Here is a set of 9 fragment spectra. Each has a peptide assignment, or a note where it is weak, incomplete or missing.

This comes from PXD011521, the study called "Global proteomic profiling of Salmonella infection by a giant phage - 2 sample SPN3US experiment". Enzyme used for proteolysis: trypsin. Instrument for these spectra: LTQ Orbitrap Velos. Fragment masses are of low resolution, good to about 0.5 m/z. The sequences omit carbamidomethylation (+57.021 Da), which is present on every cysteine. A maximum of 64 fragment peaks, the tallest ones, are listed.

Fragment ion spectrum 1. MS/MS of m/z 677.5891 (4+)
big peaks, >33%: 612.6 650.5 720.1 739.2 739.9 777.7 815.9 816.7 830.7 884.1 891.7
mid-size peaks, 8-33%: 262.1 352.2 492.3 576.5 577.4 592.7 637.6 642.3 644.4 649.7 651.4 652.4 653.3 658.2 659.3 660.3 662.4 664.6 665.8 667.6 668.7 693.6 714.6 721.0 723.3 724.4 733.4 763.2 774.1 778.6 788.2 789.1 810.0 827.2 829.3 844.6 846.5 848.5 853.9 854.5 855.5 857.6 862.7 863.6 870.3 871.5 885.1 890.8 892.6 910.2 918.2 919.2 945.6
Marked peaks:
352.2 y3
652.4 y5
723.3 y6
870.3 y7
788.2 y15^2
844.6 y16^2
918.2 y17^2
612.6 y17^3
739.2 y21^3
777.7 y22^3
815.9 y23^3
262.1 b2
714.6 b13^2
827.2 b16^2
862.7 b17^2
919.2 b18^2
492.3 b4 or y8^2
724.4 y6 13C
871.5 y7 13C
Candidates, best first:
* FNDDGPILFIHTGGAPALFAYHPHV at M+1	98%
Mods: none | Molecular formula: C129H180N32O33 | Theoretical neutral mass: 2705.3391 Da | Matched intensity: 36% | Bond coverage: 13 of 24 | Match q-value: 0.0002

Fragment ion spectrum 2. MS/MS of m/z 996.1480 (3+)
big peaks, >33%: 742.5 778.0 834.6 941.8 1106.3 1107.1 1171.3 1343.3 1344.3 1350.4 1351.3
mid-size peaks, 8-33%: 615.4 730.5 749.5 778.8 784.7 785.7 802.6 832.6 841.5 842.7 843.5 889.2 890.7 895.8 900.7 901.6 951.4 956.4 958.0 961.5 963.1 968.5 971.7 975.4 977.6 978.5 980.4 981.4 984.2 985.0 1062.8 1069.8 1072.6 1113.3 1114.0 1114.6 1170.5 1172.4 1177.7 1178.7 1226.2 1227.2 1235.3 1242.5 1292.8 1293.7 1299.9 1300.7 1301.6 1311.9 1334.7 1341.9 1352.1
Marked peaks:
615.4 y5
730.5 y6
843.5 y7
980.4 y8
742.5 y13^2
778.0 y14^2
834.6 y15^2
941.8 y17^2
1062.8 y19^2
1106.3 y20^2
1170.5 y21^2
1235.3 y22^2
1292.8 y23^2
1343.3 y24^2
963.1 y25^3
1072.6 b19^2
1299.9 b23^2
1177.7 b21-18^2
Candidates, best first:
* VW(+15.99)TDEESNQTIIAGM(+15.99)GELHLDIIVDR	65%

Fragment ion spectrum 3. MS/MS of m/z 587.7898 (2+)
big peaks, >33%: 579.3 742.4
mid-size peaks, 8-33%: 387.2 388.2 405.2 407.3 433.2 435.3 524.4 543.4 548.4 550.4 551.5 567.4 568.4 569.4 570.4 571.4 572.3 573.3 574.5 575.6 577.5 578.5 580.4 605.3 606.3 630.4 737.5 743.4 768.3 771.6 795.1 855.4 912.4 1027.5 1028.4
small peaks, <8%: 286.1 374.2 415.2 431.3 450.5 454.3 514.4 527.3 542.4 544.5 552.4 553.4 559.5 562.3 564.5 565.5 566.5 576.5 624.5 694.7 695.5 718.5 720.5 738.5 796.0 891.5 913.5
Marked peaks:
407.3 y3
579.3 y5
742.4 y6
855.4 y7
912.4 y8
1027.5 y9
433.2 b4
768.3 b7
562.3 y5-17
415.2 b4-18
405.2 a4
580.4 y5 13C
743.4 y6 13C
913.5 y8 13C
Candidates, best first:
* FN(+0.98)GLYGDIFK	98%
Mods: deamidation on N2 | Molecular formula: C57H79N11O16 | Theoretical neutral mass: 1173.5706 Da | Matched intensity: 34% | Bond coverage: 6 of 9 | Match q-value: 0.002

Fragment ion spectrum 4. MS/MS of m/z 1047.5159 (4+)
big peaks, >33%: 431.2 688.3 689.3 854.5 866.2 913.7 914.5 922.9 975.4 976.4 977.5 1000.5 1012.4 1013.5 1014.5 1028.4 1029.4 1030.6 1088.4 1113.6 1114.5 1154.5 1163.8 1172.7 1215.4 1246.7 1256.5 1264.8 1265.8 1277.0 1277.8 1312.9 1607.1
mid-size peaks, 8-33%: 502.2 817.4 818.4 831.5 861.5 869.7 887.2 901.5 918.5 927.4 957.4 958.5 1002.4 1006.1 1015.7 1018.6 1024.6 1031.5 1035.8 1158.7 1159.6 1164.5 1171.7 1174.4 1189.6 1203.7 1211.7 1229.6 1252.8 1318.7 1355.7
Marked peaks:
431.2 y3
502.2 y4
688.3 y5
817.4 y6
918.5 y7
975.4 y8
1088.4 y9
1189.6 y10
1172.7 y20^2
1229.6 y21^2
1256.5 y33^3
1318.7 y35^3
866.2 b16^2
1158.7 b21^2
1215.4 b22^2
1264.8 b23^2
1607.1 b29^2
901.5 y7-17
957.4 y8-18
958.5 y8-17
1035.8 b19-18^2
Candidates, best first:
* YADADLNDVTLHSEVSLPFDLLVNQN(+0.98)LTLGTEWAQQR	30%
* YADADLNDVTLHSEVSLPFDLLVNQ(+0.98)NLTLGTEWAQQR	25%
* YADADLNDVTLHSEVSLPFDLLVN(+0.98)QNLTLGTEWAQQR	20%
These differ only in where the modification sits.

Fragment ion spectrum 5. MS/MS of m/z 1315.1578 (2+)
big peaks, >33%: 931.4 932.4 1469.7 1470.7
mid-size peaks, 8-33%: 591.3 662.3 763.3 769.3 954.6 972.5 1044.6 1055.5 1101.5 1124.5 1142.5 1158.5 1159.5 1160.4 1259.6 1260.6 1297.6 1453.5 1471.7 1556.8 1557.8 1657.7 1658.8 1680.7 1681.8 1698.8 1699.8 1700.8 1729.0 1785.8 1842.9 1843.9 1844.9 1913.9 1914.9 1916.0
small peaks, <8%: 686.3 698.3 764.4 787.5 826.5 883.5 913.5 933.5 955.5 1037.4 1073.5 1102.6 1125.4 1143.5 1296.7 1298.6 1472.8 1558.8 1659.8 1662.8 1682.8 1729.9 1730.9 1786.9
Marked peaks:
591.3 y5
662.3 y6
763.3 y7
931.4 y9
1044.6 y10
1101.5 y11
1158.5 y12
1259.6 y13
1469.7 y15
1556.8 y16
1657.7 y17
1729.0 y18
1785.8 y19
1842.9 y20
1913.9 y21
787.5 b8
972.5 b11
1073.5 b12
1160.4 b13
1698.8 b19
698.3 b7-18
769.3 b8-18
826.5 b9-18
883.5 b10-18
1142.5 b13-18
1680.7 b19-18
1055.5 b12-18 or y23-18^2
764.4 y7 13C
932.4 y9 13C
1102.6 y11 13C
1159.5 y12 13C
1260.6 y13 13C
1470.7 y15 13C
1557.8 y16 13C
1658.8 y17 13C
1699.8 b19 13C
1729.9 y18 13C
1786.9 y19 13C
1843.9 y20 13C
1914.9 y21 13C
Candidates, best first:
* TN(+0.98)GEVTLAGGATSPLTGGLPATATEDVK	90%
Mods: deamidation on N2 | Molecular formula: C111H185N29O44 | Theoretical neutral mass: 2628.3130 Da | Matched intensity: 79% | Bond coverage: 15 of 27 | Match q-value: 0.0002

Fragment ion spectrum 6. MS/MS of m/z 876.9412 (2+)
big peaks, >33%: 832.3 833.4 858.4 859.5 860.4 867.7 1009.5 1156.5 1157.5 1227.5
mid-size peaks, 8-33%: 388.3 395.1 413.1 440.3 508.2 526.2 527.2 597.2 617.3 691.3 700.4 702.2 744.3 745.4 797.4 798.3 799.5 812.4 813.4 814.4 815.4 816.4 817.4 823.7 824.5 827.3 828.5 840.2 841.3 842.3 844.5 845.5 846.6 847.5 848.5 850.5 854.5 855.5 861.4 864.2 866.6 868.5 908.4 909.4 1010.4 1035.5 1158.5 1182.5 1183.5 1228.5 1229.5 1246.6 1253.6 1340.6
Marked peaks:
388.3 y3
617.3 y5
745.4 y6
908.4 y7
1009.5 y8
1156.5 y9
1227.5 y10
1340.6 y11
799.5 y14^2
413.1 b4
526.2 b5
597.2 b6
744.3 b7
845.5 b8
395.1 b4-18
508.2 b5-18
827.3 b8-18
867.7 parent-18^2
527.2 b5 13C
909.4 y7 13C
1010.4 y8 13C
1157.5 y9 13C
1228.5 y10 13C
Candidates, best first:
* (+26.02)-EGAELAFTYQNDKLK	60%

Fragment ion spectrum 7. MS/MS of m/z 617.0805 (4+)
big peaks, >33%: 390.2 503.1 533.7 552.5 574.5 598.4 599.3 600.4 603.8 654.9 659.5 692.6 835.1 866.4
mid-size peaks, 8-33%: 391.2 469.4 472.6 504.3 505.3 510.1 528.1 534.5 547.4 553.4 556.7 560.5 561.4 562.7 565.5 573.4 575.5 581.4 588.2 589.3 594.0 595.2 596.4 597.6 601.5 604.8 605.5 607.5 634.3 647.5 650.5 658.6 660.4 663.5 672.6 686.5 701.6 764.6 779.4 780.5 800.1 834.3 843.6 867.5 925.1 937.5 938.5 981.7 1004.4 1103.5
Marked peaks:
390.2 y3
503.1 y4
779.4 y6
866.4 y7
937.5 y8
469.4 y8^2
574.5 y10^2
672.6 y12^2
561.4 b10^2
659.5 b12^2
764.6 b14^2
800.1 b15^2
843.6 b16^2
925.1 b17^2
981.7 b18^2
599.3 y5-17
1004.4 b9-18
1103.5 b10-18
650.5 b12-18^2
391.2 y3 13C
504.3 y4 13C
780.5 y6 13C
867.5 y7 13C
938.5 y8 13C
Candidates, best first:
* ENTQEVHAIVPVPIASYLLNEK at M+1	90%
Mods: none | Molecular formula: C111H178N28O35 | Theoretical neutral mass: 2463.3009 Da | Matched intensity: 43% | Bond coverage: 8 of 21 | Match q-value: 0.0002

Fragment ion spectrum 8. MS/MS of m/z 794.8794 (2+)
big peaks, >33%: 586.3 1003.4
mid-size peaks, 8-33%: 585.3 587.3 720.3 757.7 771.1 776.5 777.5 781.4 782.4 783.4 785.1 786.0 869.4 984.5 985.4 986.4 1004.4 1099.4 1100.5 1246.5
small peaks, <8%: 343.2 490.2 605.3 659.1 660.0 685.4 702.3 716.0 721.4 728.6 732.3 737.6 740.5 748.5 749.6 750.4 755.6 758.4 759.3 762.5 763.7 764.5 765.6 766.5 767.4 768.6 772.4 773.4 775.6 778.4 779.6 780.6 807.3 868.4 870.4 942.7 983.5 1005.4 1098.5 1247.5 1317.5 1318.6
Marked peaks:
586.3 y5
685.4 y6
782.4 y7
869.4 y8
984.5 y9
1099.4 y10
1246.5 y11
1317.5 y12
716.0 y13^2
343.2 b4
490.2 b5
605.3 b6
720.3 b7
807.3 b8
1003.4 b10
702.3 b7-18
985.4 b10-18
721.4 b7 13C
783.4 y7 13C
870.4 y8 13C
986.4 b10-18 13C
1004.4 b10 13C
1247.5 y11 13C
1318.6 y12 13C
Candidates, best first:
* TGIAFDDSPVPAQN(+0.98)R	55%
* TGIAFDDSPVPAQ(+0.98)NR	45%
These differ only in where the modification sits.

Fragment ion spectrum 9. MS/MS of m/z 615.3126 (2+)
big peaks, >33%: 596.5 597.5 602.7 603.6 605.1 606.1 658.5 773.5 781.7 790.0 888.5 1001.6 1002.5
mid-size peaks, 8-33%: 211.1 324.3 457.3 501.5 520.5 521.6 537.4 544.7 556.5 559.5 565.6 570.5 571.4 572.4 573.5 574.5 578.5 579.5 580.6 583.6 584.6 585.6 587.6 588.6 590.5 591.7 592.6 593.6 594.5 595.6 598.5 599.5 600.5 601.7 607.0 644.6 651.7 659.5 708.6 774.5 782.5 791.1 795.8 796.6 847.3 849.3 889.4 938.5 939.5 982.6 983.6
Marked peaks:
658.5 y6
773.5 y7
888.5 y8
1001.6 y9
501.5 y9^2
457.3 b4
572.4 b5
982.6 b9
211.1 b2-18
324.3 b3-18
606.1 parent-18^2
659.5 y6 13C
774.5 y7 13C
889.4 y8 13C
1002.5 y9 13C
Candidates, best first:
* (+42.01)-VSLDDPEALTK	70%